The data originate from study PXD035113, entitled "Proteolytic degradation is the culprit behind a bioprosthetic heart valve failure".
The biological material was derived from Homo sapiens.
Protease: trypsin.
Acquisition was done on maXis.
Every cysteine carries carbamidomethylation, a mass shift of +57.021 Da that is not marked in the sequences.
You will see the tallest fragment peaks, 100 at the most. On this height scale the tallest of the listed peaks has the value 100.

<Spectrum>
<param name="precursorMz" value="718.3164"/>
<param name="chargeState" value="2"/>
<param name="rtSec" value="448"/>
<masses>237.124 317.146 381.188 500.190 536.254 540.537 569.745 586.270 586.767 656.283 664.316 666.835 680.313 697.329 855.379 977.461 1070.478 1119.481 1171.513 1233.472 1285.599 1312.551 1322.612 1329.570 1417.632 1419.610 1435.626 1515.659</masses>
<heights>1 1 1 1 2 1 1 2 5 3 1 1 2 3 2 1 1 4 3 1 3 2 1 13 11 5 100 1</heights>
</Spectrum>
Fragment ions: y3 = 317.15, y6 = 697.33, y9 = 1070.48, y10 = 1171.51, y10²⁺ = 586.27, b9 = 1119.48, y6-NH3 = 680.31, a2 = 237.12, prec = 1435.63
Putative peptide: TYTCNVDHKPSN
Probability: 0.85
Other contenders: another sequence or form 0.15
Monoisotopic mass: 1434.6198 Da
Mass error: -1.1 ppm
Specificity: one end was not made by the enzyme
Residues whose order the peaks leave open: T1-Y2, C4-V6, D7-K9, P10-N12